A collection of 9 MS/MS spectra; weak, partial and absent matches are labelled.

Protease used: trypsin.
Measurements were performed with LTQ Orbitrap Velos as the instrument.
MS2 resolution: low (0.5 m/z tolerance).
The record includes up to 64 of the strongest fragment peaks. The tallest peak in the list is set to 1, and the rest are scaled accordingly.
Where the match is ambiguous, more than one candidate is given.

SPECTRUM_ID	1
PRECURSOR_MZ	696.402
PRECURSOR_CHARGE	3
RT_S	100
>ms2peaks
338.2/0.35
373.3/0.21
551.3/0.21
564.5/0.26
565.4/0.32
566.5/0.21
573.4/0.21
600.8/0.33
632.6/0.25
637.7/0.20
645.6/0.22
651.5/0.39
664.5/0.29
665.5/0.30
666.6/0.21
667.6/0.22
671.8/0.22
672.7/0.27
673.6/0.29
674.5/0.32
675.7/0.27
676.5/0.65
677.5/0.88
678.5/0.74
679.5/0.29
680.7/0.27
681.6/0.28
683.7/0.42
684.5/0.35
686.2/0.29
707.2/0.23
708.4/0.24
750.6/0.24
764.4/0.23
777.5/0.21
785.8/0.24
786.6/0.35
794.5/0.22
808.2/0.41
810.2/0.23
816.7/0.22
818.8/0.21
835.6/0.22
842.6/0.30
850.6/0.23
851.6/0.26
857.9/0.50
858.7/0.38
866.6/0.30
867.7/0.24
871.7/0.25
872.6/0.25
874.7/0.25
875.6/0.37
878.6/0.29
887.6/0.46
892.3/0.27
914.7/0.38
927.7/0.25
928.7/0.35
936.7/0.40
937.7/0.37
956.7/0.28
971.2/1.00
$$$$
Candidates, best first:
1. LN[+0.9840]KEPIVEYLTSNIVLLK (confidence 0.40)
2. something unlisted (confidence 0.60)
Observed mass: 2086.184 Da
Explained peaks: y3 373.3; b10++ 600.8; b11++ 651.5; b7-H2O 777.5; y7 786.6; b15++ 857.9; y8 887.6; b16++ 914.7; b17++ 971.2

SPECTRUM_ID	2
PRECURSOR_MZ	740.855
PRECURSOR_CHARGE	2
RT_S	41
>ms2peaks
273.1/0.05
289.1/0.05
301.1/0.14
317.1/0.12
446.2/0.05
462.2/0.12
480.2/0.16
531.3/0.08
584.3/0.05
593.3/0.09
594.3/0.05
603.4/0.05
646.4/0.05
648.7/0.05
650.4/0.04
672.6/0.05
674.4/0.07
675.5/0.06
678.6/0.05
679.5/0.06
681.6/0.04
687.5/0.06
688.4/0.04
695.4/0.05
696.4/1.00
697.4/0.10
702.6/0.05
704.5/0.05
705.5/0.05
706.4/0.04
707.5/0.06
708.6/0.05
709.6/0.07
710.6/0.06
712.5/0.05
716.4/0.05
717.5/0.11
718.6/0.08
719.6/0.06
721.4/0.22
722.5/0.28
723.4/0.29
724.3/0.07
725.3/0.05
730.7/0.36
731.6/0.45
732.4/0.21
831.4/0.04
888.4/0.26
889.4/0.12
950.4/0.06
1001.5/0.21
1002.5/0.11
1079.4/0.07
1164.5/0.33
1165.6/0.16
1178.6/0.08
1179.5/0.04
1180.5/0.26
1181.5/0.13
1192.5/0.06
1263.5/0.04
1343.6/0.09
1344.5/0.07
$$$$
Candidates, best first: none found
Observed mass: 1479.695 Da

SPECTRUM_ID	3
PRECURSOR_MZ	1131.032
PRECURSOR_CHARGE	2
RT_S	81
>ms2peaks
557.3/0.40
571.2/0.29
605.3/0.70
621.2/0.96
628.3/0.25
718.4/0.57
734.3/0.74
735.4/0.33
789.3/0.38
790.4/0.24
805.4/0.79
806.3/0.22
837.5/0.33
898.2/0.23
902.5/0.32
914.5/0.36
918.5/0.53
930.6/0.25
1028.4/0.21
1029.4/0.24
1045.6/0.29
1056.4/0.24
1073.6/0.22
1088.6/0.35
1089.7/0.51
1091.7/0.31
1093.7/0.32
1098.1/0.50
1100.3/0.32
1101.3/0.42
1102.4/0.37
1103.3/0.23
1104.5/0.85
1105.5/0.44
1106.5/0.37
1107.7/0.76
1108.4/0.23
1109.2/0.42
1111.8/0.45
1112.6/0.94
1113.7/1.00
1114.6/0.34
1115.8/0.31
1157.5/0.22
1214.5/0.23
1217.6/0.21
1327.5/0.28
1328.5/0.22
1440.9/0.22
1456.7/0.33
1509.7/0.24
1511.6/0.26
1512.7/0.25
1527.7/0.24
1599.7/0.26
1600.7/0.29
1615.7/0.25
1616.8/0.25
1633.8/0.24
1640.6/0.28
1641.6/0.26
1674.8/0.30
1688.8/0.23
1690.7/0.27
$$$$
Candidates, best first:
1. GDVLADGP[+15.9949]STDLGELALGQNM[+15.9949]R (confidence 0.35)
2. something unlisted (confidence 0.65)
Observed mass: 2260.049 Da
Explained peaks: b6 571.2; y5 621.2; b7 628.3; y6 734.3; y6 isotope 735.4; y7 805.4; y7 isotope 806.3; y8 918.5; y10 1104.5; y10 isotope 1105.5; b12 1157.5; b13 1214.5; y11 1217.6; b15 1456.7; b16-H2O 1509.7; b16 1527.7; y15-H2O 1615.7; y15 1633.8; y16 1690.7

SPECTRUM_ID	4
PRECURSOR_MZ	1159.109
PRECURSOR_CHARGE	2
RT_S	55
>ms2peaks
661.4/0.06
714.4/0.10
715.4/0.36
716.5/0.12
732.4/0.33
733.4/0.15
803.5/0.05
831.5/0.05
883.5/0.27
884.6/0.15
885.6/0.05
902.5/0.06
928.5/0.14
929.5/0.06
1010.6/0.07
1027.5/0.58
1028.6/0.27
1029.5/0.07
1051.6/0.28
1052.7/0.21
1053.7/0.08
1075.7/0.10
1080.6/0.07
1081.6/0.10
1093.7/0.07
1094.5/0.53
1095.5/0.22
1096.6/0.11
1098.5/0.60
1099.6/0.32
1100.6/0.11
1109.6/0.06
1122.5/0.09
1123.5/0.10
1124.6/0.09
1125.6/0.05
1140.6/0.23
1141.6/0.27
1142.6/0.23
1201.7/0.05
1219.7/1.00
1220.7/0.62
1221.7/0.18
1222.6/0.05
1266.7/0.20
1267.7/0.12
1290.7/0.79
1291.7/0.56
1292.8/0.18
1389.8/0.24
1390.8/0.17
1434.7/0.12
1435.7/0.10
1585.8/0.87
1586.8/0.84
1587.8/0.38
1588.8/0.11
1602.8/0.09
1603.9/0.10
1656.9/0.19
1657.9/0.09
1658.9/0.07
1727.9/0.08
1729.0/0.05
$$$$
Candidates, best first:
1. FGQQEAAPVVAPAPAPAPE[+14.0157]VQTK (confidence 0.80)
2. something unlisted (confidence 0.20)
Observed mass: 2316.203 Da
Explained peaks: b6 661.4; b7-H2O 714.4; y6 715.4; y6 isotope 716.5; b7 732.4; b7 isotope 733.4; y8 883.5; y8 isotope 884.6; b9 928.5; b9 isotope 929.5; b10-NH3 1010.6; b10 1027.5; b10 isotope 1028.6; y10 1051.6; y10 isotope 1052.7; b11-H2O 1080.6; b11-NH3 1081.6; b11 1098.5; b11 isotope 1099.6; y11 1122.5; y12-H2O 1201.7; y12 1219.7; y12 isotope 1220.7; b13 1266.7; b13 isotope 1267.7; y13 1290.7; y13 isotope 1291.7; y14 1389.8; y14 isotope 1390.8; b15 1434.7; b15 isotope 1435.7; y16 1585.8; y16 isotope 1586.8; b17 1602.8; b17 isotope 1603.9; y17 1656.9; y17 isotope 1657.9; y18 1727.9; y18 isotope 1729.0

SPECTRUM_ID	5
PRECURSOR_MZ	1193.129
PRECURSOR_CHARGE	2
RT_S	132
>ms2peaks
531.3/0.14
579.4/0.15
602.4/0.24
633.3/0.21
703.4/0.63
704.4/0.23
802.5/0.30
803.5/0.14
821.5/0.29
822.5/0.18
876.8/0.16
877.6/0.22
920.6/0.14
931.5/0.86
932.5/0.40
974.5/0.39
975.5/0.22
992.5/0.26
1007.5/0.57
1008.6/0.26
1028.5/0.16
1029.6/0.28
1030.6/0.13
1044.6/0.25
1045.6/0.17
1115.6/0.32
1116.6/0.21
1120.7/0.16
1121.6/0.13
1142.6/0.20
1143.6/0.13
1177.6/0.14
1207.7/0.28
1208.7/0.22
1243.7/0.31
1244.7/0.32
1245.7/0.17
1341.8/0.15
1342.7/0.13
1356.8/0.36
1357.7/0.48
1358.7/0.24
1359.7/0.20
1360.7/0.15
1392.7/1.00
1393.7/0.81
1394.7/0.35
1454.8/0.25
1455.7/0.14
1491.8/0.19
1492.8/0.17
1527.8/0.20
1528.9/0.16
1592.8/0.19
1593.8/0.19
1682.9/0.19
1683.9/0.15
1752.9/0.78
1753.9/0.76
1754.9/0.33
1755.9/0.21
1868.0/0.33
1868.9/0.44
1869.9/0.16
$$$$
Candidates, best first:
1. ATFVVDPQ[+0.9840]GIIQAIEVTAEGIGR (confidence 0.50)
2. ATFVVDPQGIIQ[+0.9840]AIEVTAEGIGR (confidence 0.30)
3. something unlisted (confidence 0.20)
Localization is not certain.
Observed mass: 2384.243 Da
Explained peaks (top candidate): y5 531.3; y6 602.4; b6 633.3; y7 703.4; y7 isotope 704.4; y8 802.5; y8 isotope 803.5; y9 931.5; y9 isotope 932.5; b10 1029.6; b10 isotope 1030.6; y10 1044.6; y10 isotope 1045.6; y11 1115.6; y11 isotope 1116.6; b11 1142.6; b11 isotope 1143.6; y12 1243.7; b13 1341.8; b13 isotope 1342.7; y13 1356.8; b14 1454.8; b14 isotope 1455.7; b16 1682.9; b16 isotope 1683.9; y17 1752.9; y17 isotope 1753.9; y18 1868.0; y18 isotope 1868.9

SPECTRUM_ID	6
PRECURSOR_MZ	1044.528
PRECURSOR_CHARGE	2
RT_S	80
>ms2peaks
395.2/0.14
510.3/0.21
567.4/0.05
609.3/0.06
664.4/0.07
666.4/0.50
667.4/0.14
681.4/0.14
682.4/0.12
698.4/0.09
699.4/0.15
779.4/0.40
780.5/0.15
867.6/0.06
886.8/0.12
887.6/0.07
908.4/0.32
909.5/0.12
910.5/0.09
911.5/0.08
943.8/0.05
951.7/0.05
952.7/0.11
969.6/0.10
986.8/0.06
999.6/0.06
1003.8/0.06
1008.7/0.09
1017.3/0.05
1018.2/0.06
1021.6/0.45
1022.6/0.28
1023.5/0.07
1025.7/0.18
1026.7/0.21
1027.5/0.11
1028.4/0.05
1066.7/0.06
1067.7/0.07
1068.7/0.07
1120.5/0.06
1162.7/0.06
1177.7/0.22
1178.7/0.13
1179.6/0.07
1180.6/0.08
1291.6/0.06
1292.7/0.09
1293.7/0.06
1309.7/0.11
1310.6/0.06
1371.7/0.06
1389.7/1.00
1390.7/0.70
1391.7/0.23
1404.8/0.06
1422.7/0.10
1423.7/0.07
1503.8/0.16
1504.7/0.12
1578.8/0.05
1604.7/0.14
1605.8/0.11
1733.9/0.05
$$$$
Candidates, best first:
1. LAGLQ[+0.9840]TNPDGVLELGVDYGR (confidence 0.80)
2. LAGLQTN[+0.9840]PDGVLELGVDYGR (confidence 0.15)
Localization is not certain.
Observed mass: 2087.041 Da
Explained peaks (top candidate): y3 395.2; y4 510.3; b6-H2O 567.4; y5 609.3; y6 666.4; y6 isotope 667.4; b7-H2O 681.4; b7 699.4; y7 779.4; y7 isotope 780.5; y16++ 867.6; y8 908.4; y8 isotope 909.5; y18++ 952.7; y9 1021.6; y9 isotope 1022.6; b11 1067.7; y10 1120.5; b12-H2O 1162.7; y11 1177.7; y11 isotope 1178.7; b12 1180.6; b13-H2O 1291.6; y12 1292.7; y12 isotope 1293.7; b13 1309.7; b13 isotope 1310.6; y13-H2O 1371.7; y13 1389.7; y13 isotope 1390.7; b14-H2O 1404.8; b14 1422.7; b14 isotope 1423.7; y14 1503.8; y14 isotope 1504.7; b16 1578.8; y15 1604.7; y15 isotope 1605.8; y16 1733.9

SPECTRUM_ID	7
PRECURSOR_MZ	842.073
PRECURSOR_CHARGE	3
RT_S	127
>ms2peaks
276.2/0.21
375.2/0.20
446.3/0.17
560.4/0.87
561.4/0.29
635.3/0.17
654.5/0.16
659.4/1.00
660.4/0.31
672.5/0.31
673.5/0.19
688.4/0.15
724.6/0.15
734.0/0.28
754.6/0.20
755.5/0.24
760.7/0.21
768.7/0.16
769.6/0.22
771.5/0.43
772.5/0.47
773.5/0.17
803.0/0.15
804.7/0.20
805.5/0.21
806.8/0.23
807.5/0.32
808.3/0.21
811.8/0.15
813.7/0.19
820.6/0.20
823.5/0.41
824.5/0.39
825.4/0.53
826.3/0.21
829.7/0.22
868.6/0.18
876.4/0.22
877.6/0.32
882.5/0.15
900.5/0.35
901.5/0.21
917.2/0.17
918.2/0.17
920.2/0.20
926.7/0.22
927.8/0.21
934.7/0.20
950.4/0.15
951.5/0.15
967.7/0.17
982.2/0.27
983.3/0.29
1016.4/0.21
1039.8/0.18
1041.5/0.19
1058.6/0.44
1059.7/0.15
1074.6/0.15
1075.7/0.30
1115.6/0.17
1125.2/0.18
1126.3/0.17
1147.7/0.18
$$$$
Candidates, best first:
1. VDVGSTLVESAGETM[+31.9898]DEIVNAVTR (confidence 0.85)
2. something unlisted (confidence 0.15)
Share of listed intensity explained: 45%; Cleavages seen: 13 of 23; Observed mass: 2523.197 Da
Explained peaks: y2 276.2; y3 375.2; y4 446.3; y5 560.4; y5 isotope 561.4; y6 659.4; y6 isotope 660.4; b7 672.5; y13++ 734.0; y14++ 769.6; b8 771.5; y7 772.5; y7 isotope 773.5; y16++ 877.6; b9-H2O 882.5; b9 900.5; y8 901.5; b11 1058.6; b11 isotope 1059.7; b21++ 1075.7; b12 1115.6; b22++ 1125.2

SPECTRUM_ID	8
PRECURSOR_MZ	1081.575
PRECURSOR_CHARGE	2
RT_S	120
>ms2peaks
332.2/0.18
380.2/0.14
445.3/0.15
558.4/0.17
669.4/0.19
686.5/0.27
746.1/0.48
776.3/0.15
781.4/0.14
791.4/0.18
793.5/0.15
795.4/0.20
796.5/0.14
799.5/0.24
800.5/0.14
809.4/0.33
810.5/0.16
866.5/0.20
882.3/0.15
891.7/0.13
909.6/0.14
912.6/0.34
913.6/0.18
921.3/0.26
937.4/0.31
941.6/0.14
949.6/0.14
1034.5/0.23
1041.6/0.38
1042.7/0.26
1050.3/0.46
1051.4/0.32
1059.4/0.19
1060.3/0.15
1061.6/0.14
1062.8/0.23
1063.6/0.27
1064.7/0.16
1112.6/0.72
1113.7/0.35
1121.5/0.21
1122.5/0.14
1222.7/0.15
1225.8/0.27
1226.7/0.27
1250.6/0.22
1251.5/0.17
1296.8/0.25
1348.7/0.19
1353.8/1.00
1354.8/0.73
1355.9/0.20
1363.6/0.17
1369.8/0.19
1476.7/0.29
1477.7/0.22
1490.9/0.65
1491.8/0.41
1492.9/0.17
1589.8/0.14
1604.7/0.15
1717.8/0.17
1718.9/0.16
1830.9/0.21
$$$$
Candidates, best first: no confident match
Observed mass: 2161.135 Da

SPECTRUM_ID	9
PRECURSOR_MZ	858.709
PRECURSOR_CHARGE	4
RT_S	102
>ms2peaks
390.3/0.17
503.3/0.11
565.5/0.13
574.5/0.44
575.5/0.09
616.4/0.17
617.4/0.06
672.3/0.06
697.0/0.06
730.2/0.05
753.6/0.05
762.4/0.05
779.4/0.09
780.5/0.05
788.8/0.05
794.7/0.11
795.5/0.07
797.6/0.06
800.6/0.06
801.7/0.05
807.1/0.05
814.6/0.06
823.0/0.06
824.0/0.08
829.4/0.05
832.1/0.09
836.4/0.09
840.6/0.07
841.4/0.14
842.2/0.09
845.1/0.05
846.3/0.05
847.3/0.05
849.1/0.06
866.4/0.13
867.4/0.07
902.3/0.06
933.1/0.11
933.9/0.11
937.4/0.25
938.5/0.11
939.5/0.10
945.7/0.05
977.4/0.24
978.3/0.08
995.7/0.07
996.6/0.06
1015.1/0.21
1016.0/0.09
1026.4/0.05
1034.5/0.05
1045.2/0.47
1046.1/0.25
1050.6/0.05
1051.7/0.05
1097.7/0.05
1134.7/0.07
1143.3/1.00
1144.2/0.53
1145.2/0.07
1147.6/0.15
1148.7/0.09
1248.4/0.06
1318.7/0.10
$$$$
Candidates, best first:
1. [+42.0106]-LIEEEALKENTQEVHAIVPVPIASYLLNEK (confidence 0.60)
2. something unlisted (confidence 0.40)
Observed mass: 3430.807 Da
Explained peaks: y3 390.3; y4 503.3; y10++ 574.5; y5 616.4; y5 isotope 617.4; y6 779.4; y6 isotope 780.5; y7 866.4; y7 isotope 867.4; y8 937.4; y8 isotope 938.5; b26+++ 977.4; b17++ 995.7; b27+++ 1015.1; b18++ 1045.2; y9 1050.6; b9 1097.7; b20++ 1143.3; y10 1147.6; y10 isotope 1148.7; b22++ 1248.4; b24-NH3++ or b24-H2O++ 1318.7